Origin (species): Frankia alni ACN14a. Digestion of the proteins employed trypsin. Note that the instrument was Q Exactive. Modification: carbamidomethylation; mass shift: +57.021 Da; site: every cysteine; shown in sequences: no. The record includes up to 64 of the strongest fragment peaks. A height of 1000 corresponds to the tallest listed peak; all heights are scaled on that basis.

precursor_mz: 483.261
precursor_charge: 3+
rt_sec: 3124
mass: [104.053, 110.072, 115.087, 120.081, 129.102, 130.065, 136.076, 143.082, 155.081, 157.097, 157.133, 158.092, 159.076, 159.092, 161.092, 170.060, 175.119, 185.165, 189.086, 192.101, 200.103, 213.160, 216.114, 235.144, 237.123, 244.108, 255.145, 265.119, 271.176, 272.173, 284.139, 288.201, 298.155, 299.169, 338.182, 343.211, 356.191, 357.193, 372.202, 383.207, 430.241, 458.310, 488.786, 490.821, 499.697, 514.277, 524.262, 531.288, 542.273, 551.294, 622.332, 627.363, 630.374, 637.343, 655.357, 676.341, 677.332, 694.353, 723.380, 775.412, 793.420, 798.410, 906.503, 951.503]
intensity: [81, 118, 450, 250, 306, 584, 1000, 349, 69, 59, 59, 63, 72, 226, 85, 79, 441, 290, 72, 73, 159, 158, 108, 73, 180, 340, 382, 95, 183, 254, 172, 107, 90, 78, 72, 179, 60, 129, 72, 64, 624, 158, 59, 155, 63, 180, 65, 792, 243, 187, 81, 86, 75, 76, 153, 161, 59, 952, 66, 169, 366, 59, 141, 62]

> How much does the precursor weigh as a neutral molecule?
From (m/z − 1.00728) × 3 we get 1446.761 Da.

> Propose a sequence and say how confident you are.
#1 AAGVGWIVYTSAPR (99%)

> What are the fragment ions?
115.087 a2; 129.102 GV-CO internal; 136.076 Y immonium; 143.082 b2; 157.097 GV internal; 158.092 y1-NH3; 159.076 SA internal; 159.092 W immonium; 161.092 TS-CO internal; 175.119 y1; 185.165 IV-CO internal; 189.086 TS internal; 200.103 b3; 213.160 IV internal; 216.114 GW-CO internal; 237.123 YT-CO internal; 244.108 GW internal; 255.145 y2-NH3; 265.119 YT internal; 271.176 a4; 272.173 y2; 299.169 b4; 338.182 b5-H2O; 343.211 y3; 356.191 b5; 357.193 GWI internal; 430.241 y4; 514.277 a6; 524.262 b6-H2O; 531.288 y5; 542.273 b6; 627.363 a7; 637.343 b7-H2O; 655.357 b7; 676.341 y6-H2O; 677.332 y6-NH3; 694.353 y6; 775.412 y7-H2O; 793.420 y7; 906.503 y8